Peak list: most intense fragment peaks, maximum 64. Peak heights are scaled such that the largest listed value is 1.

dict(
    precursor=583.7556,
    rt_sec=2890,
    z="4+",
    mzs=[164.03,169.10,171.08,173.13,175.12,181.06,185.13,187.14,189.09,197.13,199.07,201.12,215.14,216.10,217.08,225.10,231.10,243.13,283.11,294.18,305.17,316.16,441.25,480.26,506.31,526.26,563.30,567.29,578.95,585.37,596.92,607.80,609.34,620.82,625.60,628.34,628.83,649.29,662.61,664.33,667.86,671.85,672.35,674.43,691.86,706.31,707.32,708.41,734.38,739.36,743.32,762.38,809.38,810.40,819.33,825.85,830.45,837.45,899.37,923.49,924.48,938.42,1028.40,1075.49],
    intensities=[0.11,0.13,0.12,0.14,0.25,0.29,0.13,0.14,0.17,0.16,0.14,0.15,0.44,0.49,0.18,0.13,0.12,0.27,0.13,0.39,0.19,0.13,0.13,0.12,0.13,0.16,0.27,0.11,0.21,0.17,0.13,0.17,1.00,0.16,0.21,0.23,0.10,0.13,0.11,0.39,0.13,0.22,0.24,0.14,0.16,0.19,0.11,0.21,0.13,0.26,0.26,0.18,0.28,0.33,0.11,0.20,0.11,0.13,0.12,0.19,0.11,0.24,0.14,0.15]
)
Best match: SQLESHSDQNMHQ[Deamidated]AEEWFK
Reliability: 0.80
Competing matches: SQLESHSDQN[Deamidated]MHQAEEWFK [0.05]; anything else [0.15]
Localization is not certain.
Organism: Homo sapiens
Assignments for the leading candidate: b2-NH3+ (199.07), b2+ (216.10), y2+ (294.18), y3+ (480.26), y15+++ (625.60), y17+++ (706.31), y6+ (809.38), y13++ (825.85), y8+ (1075.49)

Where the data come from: Species listed for the study: Homo sapiens and Mus musculus. Experimental condition: strain: hiPSC-derived induced neurons; material: induced neurons; time: 3 weeks; extract: postsynaptic density fraction. Protein cleavage by trypsin. Mass spectrometer: Q Exactive. Fragmentation method: HCD.